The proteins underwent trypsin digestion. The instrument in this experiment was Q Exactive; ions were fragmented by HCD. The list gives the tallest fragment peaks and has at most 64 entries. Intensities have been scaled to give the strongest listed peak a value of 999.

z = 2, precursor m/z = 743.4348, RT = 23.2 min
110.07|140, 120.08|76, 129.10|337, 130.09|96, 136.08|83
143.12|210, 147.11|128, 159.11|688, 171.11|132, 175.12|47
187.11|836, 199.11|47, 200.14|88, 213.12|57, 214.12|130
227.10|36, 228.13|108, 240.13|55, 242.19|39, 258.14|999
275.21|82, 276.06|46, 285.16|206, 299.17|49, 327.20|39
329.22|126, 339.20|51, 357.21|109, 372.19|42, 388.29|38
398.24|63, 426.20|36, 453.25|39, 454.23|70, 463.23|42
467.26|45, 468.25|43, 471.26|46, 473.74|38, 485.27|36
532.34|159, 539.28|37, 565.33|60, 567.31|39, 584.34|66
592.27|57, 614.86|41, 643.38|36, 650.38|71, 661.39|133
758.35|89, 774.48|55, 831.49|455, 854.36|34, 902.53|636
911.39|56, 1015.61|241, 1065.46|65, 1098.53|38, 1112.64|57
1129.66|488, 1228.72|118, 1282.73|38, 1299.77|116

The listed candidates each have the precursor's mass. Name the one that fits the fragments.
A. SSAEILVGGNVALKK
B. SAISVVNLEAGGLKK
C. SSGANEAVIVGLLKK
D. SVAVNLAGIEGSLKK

D; SVAVNLAGIEGSLKK.

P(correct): 0.99
Annotated peaks: 129.10 -> y1-H2O, 130.09 -> y1-NH3, 143.12 -> int VA-CO, 147.11 -> y1, 159.11 -> a2, 171.11 -> int VA, 187.11 -> b2, 200.14 -> int NL-CO, 214.12 -> int VN, 228.13 -> int NL, 240.13 -> b3-H2O, 242.19 -> int LK, 258.14 -> b3, 275.21 -> y2, 285.16 -> int AVN, 299.17 -> int NLA, 327.20 -> int VNL, 329.22 -> a4, 339.20 -> b4-H2O, 357.21 -> b4, 388.29 -> y3, 398.24 -> int AVNL, 453.25 -> b5-H2O, 454.23 -> b5-NH3, 471.26 -> b5, 532.34 -> y5, 565.33 -> y11 2+, 567.31 -> b6-NH3, 584.34 -> b6, 614.86 -> y12 2+, 643.38 -> y6-H2O, 650.38 -> y13 2+, 661.39 -> y6, 774.48 -> y7, 831.49 -> y8, 902.53 -> y9, 1015.61 -> y10, 1112.64 -> y11-NH3, 1129.66 -> y11, 1228.72 -> y12, 1282.73 -> y13-NH3, 1299.77 -> y13